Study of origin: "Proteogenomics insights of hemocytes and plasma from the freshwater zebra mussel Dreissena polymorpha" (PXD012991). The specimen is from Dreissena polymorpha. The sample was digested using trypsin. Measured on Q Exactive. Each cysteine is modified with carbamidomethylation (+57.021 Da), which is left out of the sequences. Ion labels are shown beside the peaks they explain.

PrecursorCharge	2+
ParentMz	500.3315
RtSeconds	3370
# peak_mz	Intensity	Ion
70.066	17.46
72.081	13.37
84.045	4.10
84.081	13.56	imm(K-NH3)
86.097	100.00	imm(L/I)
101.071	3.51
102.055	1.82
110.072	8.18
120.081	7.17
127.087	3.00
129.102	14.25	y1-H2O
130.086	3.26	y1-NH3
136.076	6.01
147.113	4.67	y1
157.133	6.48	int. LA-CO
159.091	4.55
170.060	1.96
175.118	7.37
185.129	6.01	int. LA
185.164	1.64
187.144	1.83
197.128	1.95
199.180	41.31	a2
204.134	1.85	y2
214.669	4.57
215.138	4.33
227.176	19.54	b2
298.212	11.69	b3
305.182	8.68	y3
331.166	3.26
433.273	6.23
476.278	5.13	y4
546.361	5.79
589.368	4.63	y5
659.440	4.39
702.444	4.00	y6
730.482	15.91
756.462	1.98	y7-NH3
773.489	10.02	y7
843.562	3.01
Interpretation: ILALIK[+43.0058]TGK
Conf.: probable
Modified residues: carbamylation on K6 | Intensity explained: 66% | Backbone bonds with an ion: 7 of 8 | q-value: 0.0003 | Protein match: aldehyde dehydrogenase (NAD(+)) (DPMN_103504, A0A9D4HA63) | Residues the ladder does not order: none